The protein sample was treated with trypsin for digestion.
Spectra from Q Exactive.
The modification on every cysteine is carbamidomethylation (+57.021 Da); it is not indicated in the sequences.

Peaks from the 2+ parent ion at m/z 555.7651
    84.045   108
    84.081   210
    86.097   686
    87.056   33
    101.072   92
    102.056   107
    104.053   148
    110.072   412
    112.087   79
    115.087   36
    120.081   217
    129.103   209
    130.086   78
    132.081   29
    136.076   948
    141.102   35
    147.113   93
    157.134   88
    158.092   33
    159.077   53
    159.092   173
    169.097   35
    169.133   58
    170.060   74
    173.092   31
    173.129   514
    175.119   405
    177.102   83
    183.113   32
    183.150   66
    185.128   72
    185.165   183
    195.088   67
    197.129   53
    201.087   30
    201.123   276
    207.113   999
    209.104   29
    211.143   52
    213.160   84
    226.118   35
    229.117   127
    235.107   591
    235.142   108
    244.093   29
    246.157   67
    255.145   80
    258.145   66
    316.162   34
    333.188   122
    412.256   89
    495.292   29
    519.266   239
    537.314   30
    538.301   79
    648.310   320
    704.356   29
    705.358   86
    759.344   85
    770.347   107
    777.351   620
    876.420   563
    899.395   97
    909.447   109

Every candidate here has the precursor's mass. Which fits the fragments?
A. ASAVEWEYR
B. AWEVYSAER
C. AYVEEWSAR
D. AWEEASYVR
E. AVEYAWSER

C. Number of matched b and y ions: 2 for A, 1 for B, 8 for C, 1 for D and 2 for E.

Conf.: secure, 99%
Peaks accounted for: [(175.119, "y1"), (246.157, "y2"), (333.188, "y3"), (519.266, "y4"), (648.310, "y5"), (777.351, "y6"), (876.420, "y7"), (235.107, "b2"), (158.092, "y1-17"), (759.344, "y6-18"), (316.162, "b3-18"), (207.113, "a2"), (159.077, "internal SA"), (201.123, "internal VE-28"), (229.117, "internal VE"), (84.045, "imm. E-18"), (102.056, "imm. E"), (112.087, "imm. R-17"), (136.076, "imm. Y"), (159.092, "imm. W")]